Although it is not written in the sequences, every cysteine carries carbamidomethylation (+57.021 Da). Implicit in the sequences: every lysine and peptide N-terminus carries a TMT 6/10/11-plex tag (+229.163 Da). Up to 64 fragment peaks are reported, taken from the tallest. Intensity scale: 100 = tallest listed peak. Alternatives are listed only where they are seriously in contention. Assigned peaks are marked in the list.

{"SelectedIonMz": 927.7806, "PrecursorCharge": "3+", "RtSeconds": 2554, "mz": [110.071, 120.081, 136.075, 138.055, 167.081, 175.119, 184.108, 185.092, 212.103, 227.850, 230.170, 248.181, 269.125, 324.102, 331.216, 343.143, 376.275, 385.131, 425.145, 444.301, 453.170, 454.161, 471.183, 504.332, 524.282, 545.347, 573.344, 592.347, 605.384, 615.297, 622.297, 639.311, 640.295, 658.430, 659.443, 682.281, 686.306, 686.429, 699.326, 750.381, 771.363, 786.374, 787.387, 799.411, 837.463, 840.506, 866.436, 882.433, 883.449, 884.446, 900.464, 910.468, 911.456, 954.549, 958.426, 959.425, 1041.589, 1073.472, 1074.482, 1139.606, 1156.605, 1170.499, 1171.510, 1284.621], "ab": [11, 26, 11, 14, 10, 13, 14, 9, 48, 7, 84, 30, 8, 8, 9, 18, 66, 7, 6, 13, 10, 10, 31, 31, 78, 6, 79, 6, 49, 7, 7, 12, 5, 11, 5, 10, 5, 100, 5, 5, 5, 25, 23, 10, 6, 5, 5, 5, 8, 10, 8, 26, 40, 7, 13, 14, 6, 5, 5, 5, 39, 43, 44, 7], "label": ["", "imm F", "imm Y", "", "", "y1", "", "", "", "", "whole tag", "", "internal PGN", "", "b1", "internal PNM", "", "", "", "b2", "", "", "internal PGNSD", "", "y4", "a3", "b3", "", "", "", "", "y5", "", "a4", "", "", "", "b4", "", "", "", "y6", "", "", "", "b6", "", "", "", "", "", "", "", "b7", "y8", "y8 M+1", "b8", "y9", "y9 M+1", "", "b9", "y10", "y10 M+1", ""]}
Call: TLEIPGNSDPNMIPDGDFN[Deamidated]SYVR
Confidence: 99%
Alternatives: none in contention
Calculated mass: 2780.3166 Da
Matched intensity: 57%
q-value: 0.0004
Measured neutral mass: 2780.320 Da

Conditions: Sample species: Homo sapiens. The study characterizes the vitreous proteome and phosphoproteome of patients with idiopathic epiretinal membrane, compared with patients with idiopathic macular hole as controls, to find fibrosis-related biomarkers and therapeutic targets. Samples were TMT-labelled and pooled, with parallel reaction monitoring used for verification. Conditions of this sample: material: vitreous humor. Peptides were produced with trypsin as the protease. These are HCD spectra acquired on Orbitrap Exploris 480.